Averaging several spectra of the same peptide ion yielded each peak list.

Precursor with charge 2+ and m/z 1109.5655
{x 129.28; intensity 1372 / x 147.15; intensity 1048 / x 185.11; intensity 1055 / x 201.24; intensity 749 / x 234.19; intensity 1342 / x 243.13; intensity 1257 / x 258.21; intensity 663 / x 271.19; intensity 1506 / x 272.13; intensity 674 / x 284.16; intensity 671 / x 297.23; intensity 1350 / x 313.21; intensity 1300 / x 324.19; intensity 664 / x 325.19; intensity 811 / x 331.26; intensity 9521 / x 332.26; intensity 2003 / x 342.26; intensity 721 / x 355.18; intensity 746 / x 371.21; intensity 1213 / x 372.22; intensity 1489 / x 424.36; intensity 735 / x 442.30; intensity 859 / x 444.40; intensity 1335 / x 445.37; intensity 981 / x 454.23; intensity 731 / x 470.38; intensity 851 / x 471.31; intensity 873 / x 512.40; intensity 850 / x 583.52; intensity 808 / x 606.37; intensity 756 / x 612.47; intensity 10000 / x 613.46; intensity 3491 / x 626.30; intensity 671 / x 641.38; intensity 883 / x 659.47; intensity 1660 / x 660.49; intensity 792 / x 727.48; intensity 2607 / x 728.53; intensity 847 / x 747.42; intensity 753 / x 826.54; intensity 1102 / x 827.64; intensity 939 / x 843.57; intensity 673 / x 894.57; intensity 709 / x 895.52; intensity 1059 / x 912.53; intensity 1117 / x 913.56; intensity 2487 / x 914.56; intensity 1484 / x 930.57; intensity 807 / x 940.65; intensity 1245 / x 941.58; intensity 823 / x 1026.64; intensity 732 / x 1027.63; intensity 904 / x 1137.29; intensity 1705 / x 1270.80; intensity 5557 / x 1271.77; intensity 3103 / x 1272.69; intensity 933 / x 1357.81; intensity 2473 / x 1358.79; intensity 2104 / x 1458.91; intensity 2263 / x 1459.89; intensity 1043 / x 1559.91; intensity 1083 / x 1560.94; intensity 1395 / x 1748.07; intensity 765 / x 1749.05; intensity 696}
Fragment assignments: y1-H2O = 129.28; y1 = 147.15; y2 = 234.19; a3 = 243.13; b3 = 271.19; y3-H2O = 313.21; b4-H2O = 324.19; b4-NH3 = 325.19; y3 = 331.26; b4 = 342.26; y4 = 444.40; b5-NH3 = 454.23; b5 = 471.31; y6 = 612.47; y6 isotope = 613.46; b7-H2O = 641.38; b7 = 659.47; b7 isotope = 660.49; y7 = 727.48; y7 isotope = 728.53; y8 = 826.54; b9-H2O = 843.57; y9-H2O = 895.52; y9 = 913.56; y9 isotope = 914.56; b10-H2O = 930.57; y10 = 1026.64; b11-H2O = 1027.63; y12 = 1270.80; y12 isotope = 1271.77; y13 = 1357.81; y13 isotope = 1358.79; y14 = 1458.91; y14 isotope = 1459.89; y15 = 1559.91; y17 = 1748.07; y17 isotope = 1749.05
Possible identities:
* VNGAESTTTSPFLSVDPALPSK (confident)
Modifications: none
Monoisotopic mass: 2217.1165 Da
Explained intensity: 73%
Residues the ladder does not order: V1-G3, S6-T7, P11-F12, P17-A18

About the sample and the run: Sample origin: Zea mays. Ion dissociation was performed by HCD. MS2 resolution: low (0.5 m/z tolerance).